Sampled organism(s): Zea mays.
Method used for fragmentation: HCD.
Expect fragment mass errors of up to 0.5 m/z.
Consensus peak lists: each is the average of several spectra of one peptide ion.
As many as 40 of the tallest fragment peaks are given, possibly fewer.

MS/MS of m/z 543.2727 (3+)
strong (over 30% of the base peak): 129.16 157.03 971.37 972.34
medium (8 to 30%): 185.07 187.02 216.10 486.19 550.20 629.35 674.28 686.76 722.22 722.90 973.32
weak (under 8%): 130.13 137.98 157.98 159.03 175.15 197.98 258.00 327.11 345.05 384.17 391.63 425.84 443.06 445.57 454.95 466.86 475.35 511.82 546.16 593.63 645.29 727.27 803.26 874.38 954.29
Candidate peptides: {"AIADASKPAEQQNER": "99%"}
Mods: none
Elemental formula: C66H110N22O26
Theoretical neutral mass: 1626.7962 Da
Residues the ladder does not order: A1-I2, A5-S6, Q12-E14
Peak assignments: 175.15 [y1+] | 546.16 [y4+] | 674.28 [y5+] | 803.26 [y6+] | 874.38 [y7+] | 971.37 [y8+] | 486.19 [y8++] | 550.20 [y9++] | 629.35 [y11++] | 686.76 [y12++] | 722.22 [y13++] | 185.07 [b2+] | 727.27 [b14++] | 157.03 [y1-H2O+ or a2+] | 972.34 [y8+ M+1]